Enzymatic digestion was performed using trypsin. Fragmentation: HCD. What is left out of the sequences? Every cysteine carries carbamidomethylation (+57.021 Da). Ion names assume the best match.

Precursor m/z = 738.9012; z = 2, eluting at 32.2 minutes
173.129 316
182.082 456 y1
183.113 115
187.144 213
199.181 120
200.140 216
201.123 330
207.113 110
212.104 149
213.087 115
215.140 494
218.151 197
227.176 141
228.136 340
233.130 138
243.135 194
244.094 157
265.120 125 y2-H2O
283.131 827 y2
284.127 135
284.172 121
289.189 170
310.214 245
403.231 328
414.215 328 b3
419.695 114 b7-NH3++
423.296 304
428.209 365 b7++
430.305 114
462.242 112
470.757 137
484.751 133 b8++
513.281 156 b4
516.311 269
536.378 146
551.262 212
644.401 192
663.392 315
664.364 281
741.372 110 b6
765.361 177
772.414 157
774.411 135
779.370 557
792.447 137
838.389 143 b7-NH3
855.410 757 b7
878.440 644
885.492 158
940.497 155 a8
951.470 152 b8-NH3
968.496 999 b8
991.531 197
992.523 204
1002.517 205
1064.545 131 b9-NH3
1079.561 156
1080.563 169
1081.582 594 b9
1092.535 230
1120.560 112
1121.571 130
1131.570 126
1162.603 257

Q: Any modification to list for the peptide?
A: No, none.

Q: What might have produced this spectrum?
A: IYHVNNNIIITY
Match confidence: 99%